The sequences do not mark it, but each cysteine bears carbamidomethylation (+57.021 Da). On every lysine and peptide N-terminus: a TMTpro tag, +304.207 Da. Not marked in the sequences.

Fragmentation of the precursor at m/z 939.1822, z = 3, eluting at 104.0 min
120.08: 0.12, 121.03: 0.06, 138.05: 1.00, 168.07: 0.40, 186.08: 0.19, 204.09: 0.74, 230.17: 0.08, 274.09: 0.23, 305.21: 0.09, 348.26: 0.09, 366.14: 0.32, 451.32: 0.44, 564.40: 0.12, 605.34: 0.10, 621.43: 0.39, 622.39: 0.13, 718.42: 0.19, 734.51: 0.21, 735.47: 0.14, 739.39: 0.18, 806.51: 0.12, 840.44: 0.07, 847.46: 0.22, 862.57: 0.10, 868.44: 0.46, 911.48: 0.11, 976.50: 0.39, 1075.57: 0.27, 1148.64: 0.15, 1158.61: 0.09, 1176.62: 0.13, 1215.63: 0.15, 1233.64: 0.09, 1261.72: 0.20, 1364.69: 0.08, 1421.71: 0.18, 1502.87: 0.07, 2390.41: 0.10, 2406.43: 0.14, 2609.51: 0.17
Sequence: NWIEEVTGMGIGTNFQLGLK
ID confidence: confident, 99%
Modifications: only the fixed ones
Molecular formula: C115[13C]14H205N27[15N]4O36S
Precursor neutral mass: 2814.525 Da
Residues whose order the peaks leave open: N1-W2, I11-F15
Peak annotations: 451.32 = y1+, 621.43 = y3+, 976.50 = b5+, 1075.57 = b6+, 847.46 = b4+, 734.51 = y4+, 718.42 = b3+, 1421.71 = b10+, 1215.63 = b8-H2O+, 1176.62 = b7+, 564.40 = y2+, 120.08 = immonium F, 862.57 = y5+, 605.34 = b2+, 1158.61 = b7-H2O+, 1233.64 = b8+, 305.21 = intact tag, 1364.69 = b9+

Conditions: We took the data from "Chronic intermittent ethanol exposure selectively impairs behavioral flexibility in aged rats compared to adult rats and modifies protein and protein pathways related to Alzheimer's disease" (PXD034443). Organism(s): Rattus norvegicus. Conditions of this sample: material: hippocampus; time: young adult (8 weeks old at start); tmt mix: ethanol gavage and water gavage rats; fraction: 16. The digesting enzyme was trypsin. The mass spectrometer used for acquisition was Q Exactive HF.